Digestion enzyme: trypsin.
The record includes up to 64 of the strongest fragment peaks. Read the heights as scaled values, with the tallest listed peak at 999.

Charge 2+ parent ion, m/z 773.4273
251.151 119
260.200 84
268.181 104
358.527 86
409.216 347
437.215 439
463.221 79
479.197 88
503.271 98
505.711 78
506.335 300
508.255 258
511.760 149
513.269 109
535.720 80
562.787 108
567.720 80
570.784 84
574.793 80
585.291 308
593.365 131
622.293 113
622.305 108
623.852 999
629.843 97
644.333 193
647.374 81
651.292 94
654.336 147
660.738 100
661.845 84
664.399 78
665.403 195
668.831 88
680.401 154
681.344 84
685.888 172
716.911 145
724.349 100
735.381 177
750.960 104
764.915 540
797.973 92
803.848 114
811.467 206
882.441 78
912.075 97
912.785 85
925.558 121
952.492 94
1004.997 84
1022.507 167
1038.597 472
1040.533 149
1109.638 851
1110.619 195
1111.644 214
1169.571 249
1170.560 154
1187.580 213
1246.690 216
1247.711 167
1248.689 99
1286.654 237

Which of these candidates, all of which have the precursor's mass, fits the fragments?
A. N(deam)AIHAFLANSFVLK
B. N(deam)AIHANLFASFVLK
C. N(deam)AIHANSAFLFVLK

(B)

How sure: confident
Peaks accounted for:
| m/z | ion |
|---|---|
| 251.151 | internal-IH |
| 260.200 | y2 |
| 437.215 | b4 |
| 506.335 | y4 |
| 508.255 | b5 |
| 511.760 | b10-H2O^2 |
| 585.291 | b11-H2O^2 |
| 593.365 | y5 |
| 622.293 | b6 |
| 623.852 | y11^2 |
| 647.374 | y6-NH3 |
| 664.399 | y6 |
| 680.401 | y12^2 |
| 735.381 | b7 |
| 764.915 | precursor-NH3^2 |
| 811.467 | y7 |
| 882.441 | b8 |
| 1022.507 | b10-H2O |
| 1038.597 | y9 |
| 1040.533 | b10 |
| 1109.638 | y10 |
| 1169.571 | b11-H2O |
| 1170.560 | b11-NH3 |
| 1187.580 | b11 |
| 1246.690 | y11 |
| 1286.654 | b12 |